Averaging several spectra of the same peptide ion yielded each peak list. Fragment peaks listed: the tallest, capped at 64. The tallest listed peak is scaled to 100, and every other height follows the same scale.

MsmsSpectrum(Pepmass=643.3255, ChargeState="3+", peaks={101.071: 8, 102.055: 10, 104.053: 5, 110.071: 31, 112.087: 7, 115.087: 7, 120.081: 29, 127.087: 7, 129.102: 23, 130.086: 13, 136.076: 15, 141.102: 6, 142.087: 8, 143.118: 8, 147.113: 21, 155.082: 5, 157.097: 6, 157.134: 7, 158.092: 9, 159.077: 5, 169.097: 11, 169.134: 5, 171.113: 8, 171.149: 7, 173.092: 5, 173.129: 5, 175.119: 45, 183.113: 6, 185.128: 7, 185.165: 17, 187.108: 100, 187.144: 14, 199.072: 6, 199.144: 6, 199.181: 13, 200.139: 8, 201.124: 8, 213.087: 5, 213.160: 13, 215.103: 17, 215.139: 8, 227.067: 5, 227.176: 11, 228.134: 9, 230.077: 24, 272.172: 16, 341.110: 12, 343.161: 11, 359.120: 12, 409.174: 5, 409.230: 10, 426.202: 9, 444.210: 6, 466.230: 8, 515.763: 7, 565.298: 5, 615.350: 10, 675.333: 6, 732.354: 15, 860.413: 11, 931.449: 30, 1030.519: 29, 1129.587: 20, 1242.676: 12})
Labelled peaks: 101.071: Q immonium | 102.055: E immonium | 110.071: H immonium | 112.087: R-NH3 immonium | 143.118: int VA-CO | 158.092: y1-NH3 | 171.113: int VA | 171.149: int VV-CO | 175.119: y1 | 185.165: int LV-CO | 187.108: a2 | 199.144: int VV | 199.181: int IL-CO | 200.139: int NI-CO | 213.160: int LV | 215.103: b2 | 227.176: int IL | 228.134: int NI | 230.077: int N(deam)N | 272.172: y2 | 341.110: int EN(deam)N-H2O | 343.161: int N(deam)NI | 359.120: int EN(deam)N | 409.230: y3 | 466.230: y8 2+ | 515.763: y9 2+ | 565.298: y10 2+ | 675.333: y5 | 732.354: y6 | 860.413: y7 | 931.449: y8 | 1030.519: y9 | 1129.587: y10 | 1242.676: y11
Hits:
  DVEN(deam)NILVVAQGHEHPR (50%)
  DVENN(deam)ILVVAQGHEHPR (50%)
Taxon: Escherichia coli

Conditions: Sample origin: Escherichia coli. Fragmentation type: HCD.